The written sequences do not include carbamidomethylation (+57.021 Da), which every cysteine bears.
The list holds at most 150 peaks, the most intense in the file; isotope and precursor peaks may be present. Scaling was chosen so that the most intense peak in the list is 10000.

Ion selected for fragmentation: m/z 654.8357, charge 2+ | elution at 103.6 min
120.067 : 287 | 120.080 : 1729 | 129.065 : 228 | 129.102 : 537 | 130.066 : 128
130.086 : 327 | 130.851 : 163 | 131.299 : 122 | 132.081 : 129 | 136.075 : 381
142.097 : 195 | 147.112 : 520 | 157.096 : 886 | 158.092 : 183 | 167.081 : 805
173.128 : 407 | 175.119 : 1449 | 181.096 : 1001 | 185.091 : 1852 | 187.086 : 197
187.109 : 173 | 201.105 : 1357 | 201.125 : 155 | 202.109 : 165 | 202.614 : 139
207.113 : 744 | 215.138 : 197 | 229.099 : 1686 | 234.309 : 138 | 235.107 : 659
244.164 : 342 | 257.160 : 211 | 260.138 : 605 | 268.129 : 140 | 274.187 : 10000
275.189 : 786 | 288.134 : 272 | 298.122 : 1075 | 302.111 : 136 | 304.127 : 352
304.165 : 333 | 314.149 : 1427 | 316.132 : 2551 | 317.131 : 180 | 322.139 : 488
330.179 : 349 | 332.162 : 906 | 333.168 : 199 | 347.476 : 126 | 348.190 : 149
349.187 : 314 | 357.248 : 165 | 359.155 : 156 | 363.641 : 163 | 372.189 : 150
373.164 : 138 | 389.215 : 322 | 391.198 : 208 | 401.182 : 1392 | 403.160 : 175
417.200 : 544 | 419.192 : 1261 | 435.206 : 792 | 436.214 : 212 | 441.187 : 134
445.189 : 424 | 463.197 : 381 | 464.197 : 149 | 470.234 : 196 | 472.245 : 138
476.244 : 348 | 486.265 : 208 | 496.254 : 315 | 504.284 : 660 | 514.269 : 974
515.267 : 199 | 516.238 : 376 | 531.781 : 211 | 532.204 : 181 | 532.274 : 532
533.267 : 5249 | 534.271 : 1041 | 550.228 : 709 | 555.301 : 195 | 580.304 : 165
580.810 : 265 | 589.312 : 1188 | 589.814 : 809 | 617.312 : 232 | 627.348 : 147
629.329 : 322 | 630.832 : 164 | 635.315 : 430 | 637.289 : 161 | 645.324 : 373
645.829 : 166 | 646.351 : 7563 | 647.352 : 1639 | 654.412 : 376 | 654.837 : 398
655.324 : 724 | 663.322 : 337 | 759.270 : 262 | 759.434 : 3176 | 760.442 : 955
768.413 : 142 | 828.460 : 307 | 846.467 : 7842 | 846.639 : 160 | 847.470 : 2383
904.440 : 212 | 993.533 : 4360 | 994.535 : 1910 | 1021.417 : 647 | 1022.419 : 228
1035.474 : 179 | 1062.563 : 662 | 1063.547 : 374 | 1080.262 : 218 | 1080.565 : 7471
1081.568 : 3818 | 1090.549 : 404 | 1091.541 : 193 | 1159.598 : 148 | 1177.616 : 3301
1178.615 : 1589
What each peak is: y2 = 274.187, y8 = 846.467, y6 = 646.351, y10 = 1080.565, y5 = 533.267, y9 = 993.533, y10 13C = 1081.568, y11 = 1177.616, y7 = 759.434, b3 = 316.132, y8 13C = 847.470, y9 13C = 994.535, int(PS) = 185.091, imm. F = 120.080, b2 = 229.099, y6 13C = 647.352, y11 13C = 1178.615, y1 = 175.119, int(PSF-H2O) = 314.149, a2 = 201.105, int(PSFS) = 419.192, y11^2 = 589.312, b3-H2O = 298.122, y5 13C = 534.271, y7 13C = 760.442, int(PSF) = 332.162, int(PS-CO) = 157.096, y11^2 13C = 589.814, int(PS-H2O) = 167.081, a4 = 435.206, y2 13C = 275.189, int(SF-CO) = 207.113, b5 = 550.228, y10-H2O = 1062.563, int(SF) = 235.107, y10-NH3^2 = 532.274, int(SFS) = 322.139, b4-H2O = 445.189, parent^2 = 654.837, b4 = 463.197, y5-NH3 = 516.238, y10-NH3 = 1063.547, int(SFS-H2O) = 304.127, int(FSI-H2O) = 330.179, y4 = 476.244, b6 = 663.322, y3 = 389.215, y6-NH3 = 629.329, y8-H2O = 828.460, a3 = 288.134, y10-H2O^2 = 531.781, y2-NH3 = 257.160, int(PSF) 13C = 333.168, y1-NH3 = 158.092, b10 = 1035.474, a2 13C = 202.109, y11-H2O^2 = 580.304, int(GSDV) = 359.155, y3-NH3 = 372.189, b4 13C = 464.197, int(FSI) = 348.190, y11-H2O = 1159.598
Likeliest peptide: MPSFSILGSDVR
ID confidence: 0.99
Formula: C57H93N15O18S | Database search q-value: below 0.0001 | From protein: Apolipoprotein B-100 (APOB, P04114) | Protein's organism: Homo sapiens | Precursor neutral mass: 1307.657 Da

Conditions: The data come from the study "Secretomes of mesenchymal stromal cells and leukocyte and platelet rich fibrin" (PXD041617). Organism(s): Homo sapiens. Recorded for this sample: material: L-PRF conditioned medium; extract: conditioned medium, 3 kDa ultrafiltration. Enzyme used for proteolysis: trypsin. Which instrument and fragmentation? LTQ Orbitrap Elite and HCD.